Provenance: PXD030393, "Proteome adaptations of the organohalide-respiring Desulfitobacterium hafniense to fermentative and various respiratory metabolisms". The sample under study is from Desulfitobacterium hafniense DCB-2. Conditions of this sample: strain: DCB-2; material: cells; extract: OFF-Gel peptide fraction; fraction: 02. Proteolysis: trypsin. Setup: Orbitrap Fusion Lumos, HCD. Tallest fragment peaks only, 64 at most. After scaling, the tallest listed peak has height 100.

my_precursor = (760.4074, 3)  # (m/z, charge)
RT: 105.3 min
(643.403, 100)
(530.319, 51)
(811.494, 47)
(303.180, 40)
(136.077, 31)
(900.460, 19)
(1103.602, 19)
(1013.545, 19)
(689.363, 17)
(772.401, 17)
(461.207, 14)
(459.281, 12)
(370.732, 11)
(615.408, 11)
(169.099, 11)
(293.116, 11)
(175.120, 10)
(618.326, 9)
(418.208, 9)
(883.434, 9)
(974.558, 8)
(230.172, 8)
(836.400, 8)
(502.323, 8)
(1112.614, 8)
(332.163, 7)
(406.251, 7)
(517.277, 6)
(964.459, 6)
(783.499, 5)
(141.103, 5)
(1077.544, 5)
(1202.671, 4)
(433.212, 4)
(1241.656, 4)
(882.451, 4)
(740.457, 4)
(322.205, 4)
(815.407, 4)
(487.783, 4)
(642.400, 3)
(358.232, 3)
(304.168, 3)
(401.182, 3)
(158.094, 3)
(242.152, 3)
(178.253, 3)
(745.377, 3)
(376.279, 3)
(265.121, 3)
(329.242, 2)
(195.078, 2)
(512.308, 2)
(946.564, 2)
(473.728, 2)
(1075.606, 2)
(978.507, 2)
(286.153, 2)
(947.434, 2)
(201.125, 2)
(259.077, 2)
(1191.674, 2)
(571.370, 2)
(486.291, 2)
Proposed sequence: [TMT6plex]-GATALPAYEVLQM[Oxidation]ATVDGAR
Conf.: near certain, 99%
Mods: a TMT 6/10/11-plex tag on the N-terminus and oxidation on M13
Monoisotopic mass: 2278.1830 Da
Precursor mass error: +7.6 ppm
Protein match: 5-methylthioadenosine/S-adenosylhomocysteine deaminase (mtaD, B8FRL9)
Protein positions: 326-345
Protein's organism: Desulfitobacterium hafniense
Precursor neutral mass: 2278.200 Da
Residues the ladder does not order: G1-A2, G18-A19
Marked peaks: {"136.08": "imm Y", "141.10": "int PA-CO", "158.09": "y1-NH3", "169.10": "int PA", "175.12": "y1", "201.13": "int TV", "230.17": "whole tag", "242.15": "int LQ", "265.12": "int YE-CO", "286.15": "y3-NH3", "293.12": "int YE", "303.18": "y3", "332.16": "int PAY", "358.23": "b2", "401.18": "y4-NH3", "418.21": "y4", "459.28": "b3", "461.21": "int PAYE", "473.73": "y9-H2O^2", "502.32": "a4", "512.31": "b4-H2O", "517.28": "y5", "530.32": "b4", "615.41": "a5", "618.33": "y6", "643.40": "b5", "689.36": "y7", "740.46": "b6", "772.40": "y8-CH4SO", "783.50": "a7", "811.49": "b7", "836.40": "y8", "900.46": "y9-CH4SO", "946.56": "a8", "947.43": "y9-NH3", "964.46": "y9", "974.56": "b8", "1013.55": "y10-CH4SO", "1075.61": "a9", "1077.54": "y10", "1103.60": "b9", "1112.61": "y11-CH4SO", "1202.67": "b10", "1241.66": "y12-CH4SO"}